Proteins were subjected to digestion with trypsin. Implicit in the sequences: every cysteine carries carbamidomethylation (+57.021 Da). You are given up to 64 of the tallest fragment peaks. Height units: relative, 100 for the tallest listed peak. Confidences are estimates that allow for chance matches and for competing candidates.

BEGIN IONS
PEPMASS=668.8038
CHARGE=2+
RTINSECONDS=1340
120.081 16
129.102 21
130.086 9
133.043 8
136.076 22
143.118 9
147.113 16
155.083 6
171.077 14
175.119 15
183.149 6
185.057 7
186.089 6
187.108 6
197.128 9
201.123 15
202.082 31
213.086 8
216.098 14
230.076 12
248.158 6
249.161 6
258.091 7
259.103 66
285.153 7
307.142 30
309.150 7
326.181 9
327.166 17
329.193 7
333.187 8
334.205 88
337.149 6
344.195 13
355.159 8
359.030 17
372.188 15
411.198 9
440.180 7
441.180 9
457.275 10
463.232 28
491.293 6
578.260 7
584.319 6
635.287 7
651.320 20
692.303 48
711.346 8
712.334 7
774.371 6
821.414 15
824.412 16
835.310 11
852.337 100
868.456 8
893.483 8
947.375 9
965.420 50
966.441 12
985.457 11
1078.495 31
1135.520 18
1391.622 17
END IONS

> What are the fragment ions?
129.10 is y1-H2O+ | 130.09 is y1-NH3+ | 133.04 is imm. C(cam) | 147.11 is y1+ | 185.06 is b2-NH3+ | 202.08 is b2+ | 230.08 is int. GGN[Deamidated] | 259.10 is b3+ | 307.14 is y2+ | 344.20 is a4+ | 355.16 is b4-NH3+ | 372.19 is b4+ | 463.23 is y4+ | 578.26 is y5+ | 635.29 is y6+ | 692.30 is y7+ | 835.31 is y8-NH3+ | 852.34 is y8+ | 965.42 is y9+ | 1078.50 is y10+ | 1135.52 is y11+

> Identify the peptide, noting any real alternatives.
* SNGLICGGN[Deamidated]GVCK [near certain]

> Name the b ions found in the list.
b2, b3 and b4.

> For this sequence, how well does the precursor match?
theoretical_mz=668.8028; error=+1.4 ppm.

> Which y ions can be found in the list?
y1, y2, y4, y5, y6, y7, y8, y9, y10 and y11.

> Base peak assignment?
Assignment for m/z 852.337: y8+, i.e. the last 8 residues (CGGNGVCK), charge 1+.